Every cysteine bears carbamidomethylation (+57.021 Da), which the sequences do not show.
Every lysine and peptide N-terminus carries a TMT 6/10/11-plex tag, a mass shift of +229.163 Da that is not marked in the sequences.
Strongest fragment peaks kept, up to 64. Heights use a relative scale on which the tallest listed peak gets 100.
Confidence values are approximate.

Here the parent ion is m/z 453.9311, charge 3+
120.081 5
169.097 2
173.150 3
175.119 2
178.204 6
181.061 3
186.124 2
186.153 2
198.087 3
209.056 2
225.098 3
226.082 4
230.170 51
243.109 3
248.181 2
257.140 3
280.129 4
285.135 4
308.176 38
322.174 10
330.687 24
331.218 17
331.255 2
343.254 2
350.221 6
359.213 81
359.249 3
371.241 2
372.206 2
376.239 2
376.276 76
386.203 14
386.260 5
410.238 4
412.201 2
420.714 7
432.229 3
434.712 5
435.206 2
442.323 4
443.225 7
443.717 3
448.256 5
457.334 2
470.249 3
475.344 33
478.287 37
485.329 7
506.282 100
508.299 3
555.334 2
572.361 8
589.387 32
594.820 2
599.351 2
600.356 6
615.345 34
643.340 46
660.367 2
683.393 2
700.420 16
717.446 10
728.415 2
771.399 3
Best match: EFHQNVK
ID confidence: 99%
Not ruled out: n/a
Elemental formula: C56[13C]8H100N14[15N]2O16; Calculated monoisotopic mass: 1358.7712 Da; Mass error: +0.2 ppm; Explained intensity: 77%; Cleavages seen: 6 of 6; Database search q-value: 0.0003; Observed mass: 1358.771 Da; Order not shown by the fragments: none
Peak identities: y(1) (376.276), y(2) (475.344), y(3) (589.387), y(4) (717.446), b(1) (359.213), b(2) (506.282), b(3) (643.340), b(3)++ (322.174), b(4) (771.399), b(4)++ (386.203), b(5)++ (443.225), y(1)-NH3 (359.249), y(2)-H2O (457.334), y(3)-NH3 (572.361), y(4)-NH3 (700.420), b(5)-NH3++ (434.712), a(1) (331.218), a(2) (478.287), a(3) (615.345), p-NH3+++ (448.256), internal-QN (243.109), internal-FH-CO (257.140), internal-FH (285.135), F immonium (120.081), cleaved tag (230.170)

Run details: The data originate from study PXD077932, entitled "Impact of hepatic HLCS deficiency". This sample is of Mus musculus origin. Conditions of this sample: run type: fraction series; material: liver; genotype: Hlcs floxed; time: 24 h fasted; tmt mix: eGFP-injected control and iCre-injected Hlcs liver knockout; fraction: 3. Protein cleavage by trypsin. For these measurements the instrument was Orbitrap Fusion Lumos and fragmentation was done by HCD.